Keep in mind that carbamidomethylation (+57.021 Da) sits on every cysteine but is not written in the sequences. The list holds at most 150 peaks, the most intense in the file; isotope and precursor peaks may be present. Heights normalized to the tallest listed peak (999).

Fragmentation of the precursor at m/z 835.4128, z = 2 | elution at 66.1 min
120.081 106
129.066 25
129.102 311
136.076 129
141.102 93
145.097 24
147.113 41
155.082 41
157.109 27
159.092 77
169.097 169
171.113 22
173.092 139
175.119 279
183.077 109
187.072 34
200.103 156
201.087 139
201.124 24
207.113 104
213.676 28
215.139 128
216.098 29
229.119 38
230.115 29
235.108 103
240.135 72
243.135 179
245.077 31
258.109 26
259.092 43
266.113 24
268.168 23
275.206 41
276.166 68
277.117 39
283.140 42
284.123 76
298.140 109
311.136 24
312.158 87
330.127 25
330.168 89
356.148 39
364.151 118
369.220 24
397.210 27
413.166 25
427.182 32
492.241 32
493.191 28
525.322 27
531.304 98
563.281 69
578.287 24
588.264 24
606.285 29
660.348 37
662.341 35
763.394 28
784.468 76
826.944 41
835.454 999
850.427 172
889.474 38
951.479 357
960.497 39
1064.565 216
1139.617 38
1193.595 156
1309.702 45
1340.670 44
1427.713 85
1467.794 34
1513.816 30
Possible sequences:
1. LESFEITSTVASETR (0.90)
Modified residues: none
Formula: C71H116N18O28
Share of listed intensity explained: 37%
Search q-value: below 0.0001
Order not fixed by the main ion series: L1-E2, S12-E13
Fragment assignments: 951.479 [y9], 175.119 [y1], 1064.565 [y10], 243.135 [b2], 850.427 [y8], 1193.595 [y11], 215.139 [a2], 364.151 [internal-ESF], 120.081 [immonium F], 330.168 [b3], 312.158 [b3-H2O], 1427.713 [y13], 563.281 [y5], 276.166 [y2], 1340.670 [y12], 662.341 [y6], 492.241 [y4], 606.285 [b5], 763.394 [y7], 493.191 [internal-ESFE], 157.109 [y1-H2O], 588.264 [b5-H2O], 578.287 [a5]

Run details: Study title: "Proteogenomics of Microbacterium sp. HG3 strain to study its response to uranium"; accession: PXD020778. The sample is from Microbacterium sp. Digestion of the proteins employed trypsin. The peptides were measured on Q Exactive HF.